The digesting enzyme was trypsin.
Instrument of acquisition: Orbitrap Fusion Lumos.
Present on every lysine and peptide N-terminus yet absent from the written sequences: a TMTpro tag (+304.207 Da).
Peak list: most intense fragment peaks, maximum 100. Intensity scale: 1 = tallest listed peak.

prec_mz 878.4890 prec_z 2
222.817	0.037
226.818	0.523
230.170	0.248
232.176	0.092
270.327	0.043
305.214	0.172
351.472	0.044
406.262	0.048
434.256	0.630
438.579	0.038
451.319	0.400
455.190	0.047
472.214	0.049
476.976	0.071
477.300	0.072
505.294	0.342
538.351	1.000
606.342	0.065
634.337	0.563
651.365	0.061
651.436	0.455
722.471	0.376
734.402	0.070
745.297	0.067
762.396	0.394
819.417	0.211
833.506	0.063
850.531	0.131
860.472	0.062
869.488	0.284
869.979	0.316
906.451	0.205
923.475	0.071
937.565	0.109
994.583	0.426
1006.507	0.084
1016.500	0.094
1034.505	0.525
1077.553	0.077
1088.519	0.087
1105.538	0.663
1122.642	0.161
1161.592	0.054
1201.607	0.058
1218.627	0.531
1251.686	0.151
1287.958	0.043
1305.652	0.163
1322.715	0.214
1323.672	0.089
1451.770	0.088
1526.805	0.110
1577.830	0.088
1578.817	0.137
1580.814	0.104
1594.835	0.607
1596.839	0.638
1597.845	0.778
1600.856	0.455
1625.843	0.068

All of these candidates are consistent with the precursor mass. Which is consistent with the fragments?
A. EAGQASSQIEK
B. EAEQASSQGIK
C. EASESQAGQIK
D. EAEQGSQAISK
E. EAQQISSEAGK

D, that is, EAEQGSQAISK.

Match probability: 99%
Assignments: {"whole tag": 305.214, "a(1)": 406.262, "b(1)": 434.256, "y(1)": 451.319, "a(2)": 477.300, "b(2)": 505.294, "y(2)": 538.351, "a(3)": 606.342, "b(3)": 634.337, "y(3)": 651.436, "y(4)": 722.471, "a(4)": 734.402, "b(4)": 762.396, "b(5)": 819.417, "y(5)-NH3": 833.506, "y(5)": 850.531, "precursor-H2O 2+": 869.488, "precursor-NH3 2+": 869.979, "b(6)": 906.451, "y(6)": 937.565, "y(7)": 994.583, "a(7)": 1006.507, "b(7)-H2O": 1016.500, "b(7)": 1034.505, "a(8)": 1077.553, "b(8)-NH3": 1088.519, "b(8)": 1105.538, "y(8)": 1122.642, "b(9)-NH3": 1201.607, "b(9)": 1218.627, "y(9)": 1251.686, "b(10)": 1305.652, "y(10)": 1322.715}